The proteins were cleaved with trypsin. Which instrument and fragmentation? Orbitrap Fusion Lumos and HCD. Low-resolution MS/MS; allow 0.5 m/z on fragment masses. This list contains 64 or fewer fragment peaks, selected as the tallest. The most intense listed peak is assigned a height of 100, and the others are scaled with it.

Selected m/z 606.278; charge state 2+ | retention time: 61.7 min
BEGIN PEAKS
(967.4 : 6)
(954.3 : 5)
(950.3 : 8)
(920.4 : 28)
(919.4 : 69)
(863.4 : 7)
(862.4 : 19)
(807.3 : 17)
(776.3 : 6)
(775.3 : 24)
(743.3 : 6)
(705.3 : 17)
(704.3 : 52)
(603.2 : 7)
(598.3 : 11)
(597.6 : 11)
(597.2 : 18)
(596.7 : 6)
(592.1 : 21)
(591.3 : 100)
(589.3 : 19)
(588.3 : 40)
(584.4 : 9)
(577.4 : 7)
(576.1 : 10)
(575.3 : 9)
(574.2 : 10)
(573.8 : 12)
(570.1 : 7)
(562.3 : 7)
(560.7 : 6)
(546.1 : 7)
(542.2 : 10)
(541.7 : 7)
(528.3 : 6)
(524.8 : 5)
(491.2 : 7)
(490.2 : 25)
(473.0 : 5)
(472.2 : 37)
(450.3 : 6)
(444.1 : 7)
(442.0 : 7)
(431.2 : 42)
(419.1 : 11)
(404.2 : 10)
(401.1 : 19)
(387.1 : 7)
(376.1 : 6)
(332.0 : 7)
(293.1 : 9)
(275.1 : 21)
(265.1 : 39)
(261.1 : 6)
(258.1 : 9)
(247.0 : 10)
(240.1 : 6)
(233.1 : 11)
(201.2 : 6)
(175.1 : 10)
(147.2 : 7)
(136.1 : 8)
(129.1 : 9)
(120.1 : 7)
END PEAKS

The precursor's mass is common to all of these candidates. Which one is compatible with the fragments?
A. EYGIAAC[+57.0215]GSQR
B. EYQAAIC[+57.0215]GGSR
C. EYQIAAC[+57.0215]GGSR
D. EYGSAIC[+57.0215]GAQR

The answer is D, EYGSAIC[+57.0215]GAQR.

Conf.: 99%
Fragment assignments:
ion	m/z
immonium Y	136.1
y1	175.1
a2	265.1
b2-H2O	275.1
b2	293.1
b3-H2O	332.0
b4-H2O	419.1
y4	431.2
b5-H2O	490.2
y10^2+	541.7
y5-NH3	574.2
y5	591.3
y5 iso1	592.1
precursor-H2O^2+	597.2
b6-H2O	603.2
y6	704.3
y6 iso1	705.3
y7	775.3
y7 iso1	776.3
y8	862.4
y8 iso1	863.4
y9	919.4
y9 iso1	920.4